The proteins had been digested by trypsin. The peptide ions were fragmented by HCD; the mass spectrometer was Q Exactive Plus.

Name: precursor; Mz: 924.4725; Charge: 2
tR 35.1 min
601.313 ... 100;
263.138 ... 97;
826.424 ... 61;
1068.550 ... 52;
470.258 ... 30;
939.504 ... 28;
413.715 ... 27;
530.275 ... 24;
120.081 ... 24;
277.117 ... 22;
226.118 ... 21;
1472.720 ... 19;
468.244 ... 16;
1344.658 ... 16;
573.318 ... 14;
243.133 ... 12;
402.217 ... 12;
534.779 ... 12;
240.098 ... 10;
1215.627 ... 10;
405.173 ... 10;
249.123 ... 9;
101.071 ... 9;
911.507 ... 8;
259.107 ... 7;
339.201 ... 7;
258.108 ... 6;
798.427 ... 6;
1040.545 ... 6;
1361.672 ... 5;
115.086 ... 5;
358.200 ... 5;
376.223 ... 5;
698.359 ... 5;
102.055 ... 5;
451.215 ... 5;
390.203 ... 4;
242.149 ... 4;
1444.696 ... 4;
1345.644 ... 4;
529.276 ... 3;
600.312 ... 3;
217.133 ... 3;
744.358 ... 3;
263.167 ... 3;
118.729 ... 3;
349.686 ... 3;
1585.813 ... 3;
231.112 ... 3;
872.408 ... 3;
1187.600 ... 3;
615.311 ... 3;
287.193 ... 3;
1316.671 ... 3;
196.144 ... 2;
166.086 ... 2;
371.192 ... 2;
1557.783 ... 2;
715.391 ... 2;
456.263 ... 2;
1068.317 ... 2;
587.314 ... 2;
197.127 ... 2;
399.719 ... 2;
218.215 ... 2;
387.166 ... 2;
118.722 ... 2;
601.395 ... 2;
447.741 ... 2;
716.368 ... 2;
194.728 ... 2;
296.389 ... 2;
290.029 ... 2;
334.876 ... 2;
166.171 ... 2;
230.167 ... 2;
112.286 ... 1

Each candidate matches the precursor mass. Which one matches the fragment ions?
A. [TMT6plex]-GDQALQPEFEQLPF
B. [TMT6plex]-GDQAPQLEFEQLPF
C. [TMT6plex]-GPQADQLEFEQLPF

Selected: B, [TMT6plex]-GDQAPQLEFEQLPF.

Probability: 0.99
Ion assignments:
101.071,Q immonium
102.055,E immonium
120.081,F immonium
166.086,y1
226.118,int. PQ
240.098,int. EQ-H2O
242.149,int. QL
243.133,int. LE
249.123,int. EF-CO
258.108,int. EQ
259.107,int. EF-H2O
263.138,y2
277.117,int. EF
287.193,b1
339.201,int. PQL
371.192,int. QLE
376.223,y3
387.166,int. FEQ-H2O
390.203,int. LEF
402.217,b2
405.173,int. FEQ
468.244,int. PQLE
530.275,b3
573.318,a4
601.313,b4
615.311,y5-H2O
698.359,b5
744.358,int. PQLEFE
798.427,a6
826.424,b6
911.507,a7
939.504,b7
1068.550,b8
1215.627,b9
1316.671,a10
1344.658,b10
1472.720,b11
1585.813,b12